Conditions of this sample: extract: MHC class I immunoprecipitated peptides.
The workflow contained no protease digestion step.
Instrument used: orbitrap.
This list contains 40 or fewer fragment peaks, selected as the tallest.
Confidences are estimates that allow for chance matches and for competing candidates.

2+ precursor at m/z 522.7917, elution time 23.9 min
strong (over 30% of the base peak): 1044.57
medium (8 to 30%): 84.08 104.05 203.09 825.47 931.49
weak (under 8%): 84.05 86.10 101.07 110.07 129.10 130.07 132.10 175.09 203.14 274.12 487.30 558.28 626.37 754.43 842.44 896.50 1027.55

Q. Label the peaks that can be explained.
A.
  132.10 y1
  203.14 y2
  487.30 y4
  203.09 b2
  274.12 b3
  558.28 b5
  842.44 b7
  626.37 y5-17
  754.43 y6-17
  825.47 y7-17
  896.50 y8-17
  175.09 a2
  1044.57 prec
  84.05 immonium Q-17
  86.10 immonium L/I
  101.07 immonium Q
  104.05 immonium M

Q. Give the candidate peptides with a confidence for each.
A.
1. MAAQRQRAL [99%]

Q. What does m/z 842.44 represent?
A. That peak, m/z 842.44, is b7: the first 7 residues (MAAQRQR), charge 1+.

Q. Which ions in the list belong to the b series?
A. b2, b3, b5 and b7.

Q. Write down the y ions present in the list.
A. y1, y2 and y4.